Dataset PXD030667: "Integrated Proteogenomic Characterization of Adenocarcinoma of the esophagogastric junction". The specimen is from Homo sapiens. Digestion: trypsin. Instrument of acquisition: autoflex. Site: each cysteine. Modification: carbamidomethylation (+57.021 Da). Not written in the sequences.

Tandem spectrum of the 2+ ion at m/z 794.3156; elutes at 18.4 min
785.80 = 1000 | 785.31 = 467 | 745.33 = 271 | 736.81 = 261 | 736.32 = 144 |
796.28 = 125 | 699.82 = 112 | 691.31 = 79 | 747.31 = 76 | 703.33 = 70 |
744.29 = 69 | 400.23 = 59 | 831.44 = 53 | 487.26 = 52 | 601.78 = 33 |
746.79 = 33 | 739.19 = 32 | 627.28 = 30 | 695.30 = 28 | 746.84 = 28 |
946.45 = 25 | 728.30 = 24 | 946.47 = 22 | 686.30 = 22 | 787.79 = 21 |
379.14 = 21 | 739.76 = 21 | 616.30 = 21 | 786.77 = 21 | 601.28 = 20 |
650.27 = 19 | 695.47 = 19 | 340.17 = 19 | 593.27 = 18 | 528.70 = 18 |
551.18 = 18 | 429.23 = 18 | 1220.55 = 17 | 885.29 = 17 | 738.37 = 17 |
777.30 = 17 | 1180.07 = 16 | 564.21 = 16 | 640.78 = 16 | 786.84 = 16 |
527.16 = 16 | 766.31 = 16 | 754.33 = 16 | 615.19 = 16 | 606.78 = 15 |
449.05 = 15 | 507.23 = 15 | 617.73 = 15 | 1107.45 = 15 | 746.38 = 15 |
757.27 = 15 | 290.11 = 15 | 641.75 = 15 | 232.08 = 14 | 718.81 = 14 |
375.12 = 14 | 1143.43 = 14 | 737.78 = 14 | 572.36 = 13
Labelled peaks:
400.23 → y3
487.26 → y4
616.30 → y5
703.33 → y6
946.45 → y8
650.27 → y10^2+
885.29 → b6
551.18 → b8^2+
686.30 → y6-17
601.28 → y10-98^2+
641.75 → y10-17^2+
739.19 → b5-18
745.33 → precursor-98^2+
785.31 → precursor-18^2+
785.80 → precursor-17^2+
Peptide candidates:
1) QCS(+79.97)WDKSESPQR, probability 99%
Molecular formula: C61H95N20O26PS; Calculated monoisotopic mass: 1586.6185 Da; Intensity explained: 56%; Cleavages seen: 6 of 11; Protein: Rho GTPase-activating protein 24 (ARHGAP24, Q8N264); Location: 373-384